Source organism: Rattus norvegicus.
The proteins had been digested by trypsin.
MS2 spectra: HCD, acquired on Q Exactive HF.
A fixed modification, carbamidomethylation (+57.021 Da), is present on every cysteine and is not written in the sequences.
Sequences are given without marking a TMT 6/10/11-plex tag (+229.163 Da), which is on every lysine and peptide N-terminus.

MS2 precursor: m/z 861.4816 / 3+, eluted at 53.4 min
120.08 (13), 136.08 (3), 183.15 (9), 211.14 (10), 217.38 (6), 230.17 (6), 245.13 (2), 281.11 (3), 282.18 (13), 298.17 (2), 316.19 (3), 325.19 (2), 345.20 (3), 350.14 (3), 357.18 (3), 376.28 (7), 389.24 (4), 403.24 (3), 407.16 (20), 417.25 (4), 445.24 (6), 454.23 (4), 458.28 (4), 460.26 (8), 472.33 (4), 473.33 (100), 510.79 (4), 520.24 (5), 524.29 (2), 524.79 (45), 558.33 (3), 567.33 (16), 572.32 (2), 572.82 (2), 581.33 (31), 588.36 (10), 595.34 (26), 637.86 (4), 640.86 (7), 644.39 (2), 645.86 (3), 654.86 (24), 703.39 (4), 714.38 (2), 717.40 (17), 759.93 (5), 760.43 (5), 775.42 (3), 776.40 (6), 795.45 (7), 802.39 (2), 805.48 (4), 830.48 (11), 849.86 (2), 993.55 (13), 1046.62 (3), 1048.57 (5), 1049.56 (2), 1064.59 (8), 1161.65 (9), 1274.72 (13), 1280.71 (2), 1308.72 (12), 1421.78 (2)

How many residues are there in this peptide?
18 residues long.

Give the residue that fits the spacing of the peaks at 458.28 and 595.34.
For a gap of 137.06, the match is histidine (H), with residue mass 137.06.

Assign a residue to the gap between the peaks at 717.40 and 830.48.
Subtraction gives 113.08, which matches the residue mass of leucine or isoleucine (L/I) (113.08).

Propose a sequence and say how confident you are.
N(deam)LHPLNELFPLAYIEDPK (prob. 0.99)

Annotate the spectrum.
imm. F 120.08, imm. Y 136.08, internal PL-28 183.15, internal PL 211.14, cleaved tag 230.17, internal FP 245.13, internal PLA 282.18, b3^2+ 298.17, internal PLN 325.19, b1 345.20, internal LNE 357.18, y1 376.28, b5^2+ 403.24, internal PLAY 445.24, internal PLNE 454.23, b2 458.28, b6^2+ 460.26, y2 473.33, y7-17^2+ 524.29, b7^2+ 524.79, internal PLAYI 558.33, b8-18^2+ 572.32, b8-17^2+ 572.82, b8^2+ 581.33, y3 588.36, b3 595.34, y9^2+ 637.86, b9-18^2+ 645.86, b9^2+ 654.86, b10^2+ 703.39, internal PLNELF 714.38, y4 717.40, b11^2+ 759.93, b11^2+ 13C 760.43, b12^2+ 795.45, b5 805.48, y5 830.48, y6 993.55, b7 1048.57, y7 1064.59, b8 1161.65, y9 1274.72, b9 1308.72

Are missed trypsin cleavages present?
The peptide contains none.

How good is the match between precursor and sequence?
The calculated m/z is 861.4805, so the error is +1.2 ppm.

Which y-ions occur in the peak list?
y1, y2, y3, y4, y5, y6, y7 and y9.

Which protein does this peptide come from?
Alpha-1-inhibitor 3 (A1i3, P14046), residues 154 to 171; it is shared, with other genes numbering 2.